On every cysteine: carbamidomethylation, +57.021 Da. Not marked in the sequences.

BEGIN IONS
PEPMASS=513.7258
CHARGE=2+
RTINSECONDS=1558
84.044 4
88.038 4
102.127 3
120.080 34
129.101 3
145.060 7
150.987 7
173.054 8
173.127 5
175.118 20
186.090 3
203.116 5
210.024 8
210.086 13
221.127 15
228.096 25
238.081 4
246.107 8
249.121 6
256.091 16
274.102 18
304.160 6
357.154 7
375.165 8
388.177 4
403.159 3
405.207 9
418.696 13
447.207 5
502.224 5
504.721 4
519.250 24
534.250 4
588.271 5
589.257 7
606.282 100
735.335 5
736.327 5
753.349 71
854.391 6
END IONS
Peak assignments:
- 606.28: y5
- 753.35: y6
- 120.08: Imm-F
- 519.25: y4
- 175.12: y1
- 274.10: b3
- 256.09: b3-18
- 221.13: internal-TF-28
- 418.70: y7-18(2+)
- 405.21: y3
- 173.05: b2
- 246.11: a3
- 145.06: a2
- 589.26: y5-17
- 249.12: internal-TF
- 854.39: y7
- 304.16: y2
- 502.22: y4-17
- 736.33: y6-17
- 447.21: y8-18(2+)
- 588.27: y5-18
- 735.34: y6-18
- 88.04: a1
- 504.72: prec-18(2+)
- 84.04: Imm-E-18
- 388.18: y3-17
- 403.16: b4-18
Assignment: DGTFSNTER
Est. probability: 0.99
PTMs: none; Elemental formula: C41H63N13O18; Mass error: -4.2 ppm; Explained intensity: 81%; Bonds covered: 7 of 8; Protein's organism: Methanococcus maripaludis; Neutral mass: 1025.437 Da

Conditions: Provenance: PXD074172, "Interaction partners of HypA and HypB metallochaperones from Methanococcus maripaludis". The specimen is from Methanococcus maripaludis. Conditions of this sample: material: Strep-Tactin affinity-purified protein complexes. Digestion of the proteins employed trypsin. The instrument was Orbitrap Fusion Lumos.